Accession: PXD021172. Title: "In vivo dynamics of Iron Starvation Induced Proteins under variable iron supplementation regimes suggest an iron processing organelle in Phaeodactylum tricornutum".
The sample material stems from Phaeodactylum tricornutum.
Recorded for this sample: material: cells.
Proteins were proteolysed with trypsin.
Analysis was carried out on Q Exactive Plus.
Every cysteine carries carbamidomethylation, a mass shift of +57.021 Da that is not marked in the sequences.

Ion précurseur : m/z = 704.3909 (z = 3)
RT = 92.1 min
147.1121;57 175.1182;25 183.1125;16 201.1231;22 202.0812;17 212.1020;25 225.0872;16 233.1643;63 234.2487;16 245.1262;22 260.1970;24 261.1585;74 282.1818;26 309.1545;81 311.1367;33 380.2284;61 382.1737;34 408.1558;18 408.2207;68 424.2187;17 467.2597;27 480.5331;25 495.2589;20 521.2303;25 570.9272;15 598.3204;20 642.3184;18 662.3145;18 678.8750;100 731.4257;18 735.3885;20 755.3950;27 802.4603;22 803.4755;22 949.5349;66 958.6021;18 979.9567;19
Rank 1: LFYFAIPPNVFADTALAIK
Estimated probability: 0.99
Modified residues: none | Mass error: +0.3 ppm | Bond coverage: 9 of 18 | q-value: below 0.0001 | Protein: glucose-6-phosphate dehydrogenase (NADP(+)) (PTTT1_LOCUS6540, A0A8J9SF51) | Species: Phaeodactylum tricornutum
Ion assignments:
678.8750	y13++
309.1545	internal PPN
261.1585	b2
408.2207	internal PPNV
949.5349	y9
233.1643	a2
147.1121	y1
382.1737	internal YFA
282.1818	internal AIP
260.1970	y2
802.4603	y8
495.2589	internal YFAI
731.4257	y7
642.3184	b5
424.2187	b3